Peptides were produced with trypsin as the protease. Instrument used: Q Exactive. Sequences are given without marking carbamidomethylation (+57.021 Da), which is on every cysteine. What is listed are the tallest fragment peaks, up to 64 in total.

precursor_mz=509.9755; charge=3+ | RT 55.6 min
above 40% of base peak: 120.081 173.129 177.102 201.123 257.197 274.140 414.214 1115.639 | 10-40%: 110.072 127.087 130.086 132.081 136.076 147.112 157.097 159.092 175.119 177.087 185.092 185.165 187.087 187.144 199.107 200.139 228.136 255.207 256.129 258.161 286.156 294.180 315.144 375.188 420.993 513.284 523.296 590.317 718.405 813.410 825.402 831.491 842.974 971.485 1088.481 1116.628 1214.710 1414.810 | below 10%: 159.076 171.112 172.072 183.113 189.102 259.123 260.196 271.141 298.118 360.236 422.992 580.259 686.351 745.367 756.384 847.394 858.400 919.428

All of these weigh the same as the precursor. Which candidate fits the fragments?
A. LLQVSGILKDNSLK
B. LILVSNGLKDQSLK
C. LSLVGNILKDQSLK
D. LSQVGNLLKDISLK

The answer is C. b and y ions matched: 3 for A, 6 for B, 9 for C and 4 for D.

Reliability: 0.99
Peak labels: 130.086 (y1-NH3+) | 147.112 (y1+) | 173.129 (a2+) | 183.113 (b2-H2O+) | 201.123 (b2+) | 260.196 (y2+) | 271.141 (VGN internal) | 590.317 (y5+) | 718.405 (y6+) | 831.491 (y7+) | 1115.639 (y10+) | 1214.710 (y11+) | 1414.810 (y13+)
Likely co-fragmented peptide: VWQVMTPSA (2+, m/z 509.76): 177.087 (y2+) | 274.140 (y3+) | 286.156 (b2+) | 375.188 (y4+) | 414.214 (b3+) | 513.284 (b4+) | 745.367 (b6+) | 919.428 (y8+)